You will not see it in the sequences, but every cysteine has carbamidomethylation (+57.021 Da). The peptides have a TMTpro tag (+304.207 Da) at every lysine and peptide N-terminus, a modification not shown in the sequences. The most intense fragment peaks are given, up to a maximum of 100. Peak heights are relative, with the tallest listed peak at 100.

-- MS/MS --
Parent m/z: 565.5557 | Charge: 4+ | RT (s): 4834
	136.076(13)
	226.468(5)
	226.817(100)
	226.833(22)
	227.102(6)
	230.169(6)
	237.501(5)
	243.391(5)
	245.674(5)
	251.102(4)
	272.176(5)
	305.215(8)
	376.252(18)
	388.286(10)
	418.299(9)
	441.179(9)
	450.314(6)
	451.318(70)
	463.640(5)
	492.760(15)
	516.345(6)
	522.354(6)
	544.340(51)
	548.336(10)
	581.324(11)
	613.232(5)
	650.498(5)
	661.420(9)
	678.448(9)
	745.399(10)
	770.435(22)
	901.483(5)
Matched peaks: y1 (451.318); y3 (678.448); y10²⁺ (745.399); b1 (376.252); b3 (544.340); b5 (770.435); b6 (901.483); y3-NH3 (661.420); a3 (516.345); internal PE (227.102); imm. Y (136.076); intact tag (305.215)
Candidate peptides:
  APAPEMTIMGDYNLK (highly likely, 90%)
Mods: only the fixed ones; Molecular formula: C88[13C]14H165N19[15N]4O29S2; Share of listed intensity explained: 48%; Backbone bonds with an ion: 6 of 14; Source protein: Outer membrane beta-barrel domain-containing protein (Bd0828, Q6MPM0); Residues: 123-137; Order not shown by the fragments: P2-A3, P4-E5, T7-Y12, N13-L14

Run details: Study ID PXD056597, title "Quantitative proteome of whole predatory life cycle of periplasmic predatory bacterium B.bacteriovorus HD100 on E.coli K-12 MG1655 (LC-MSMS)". The origin of the sample is Bdellovibrio bacteriovorus HD100. The sample: strain: HD100 and K-12 MG1655; material: cell pellet; genotype: wild type; medium: Ca/HEPES buffer. Enzyme: trypsin. Analysis was carried out on Orbitrap Fusion Lumos.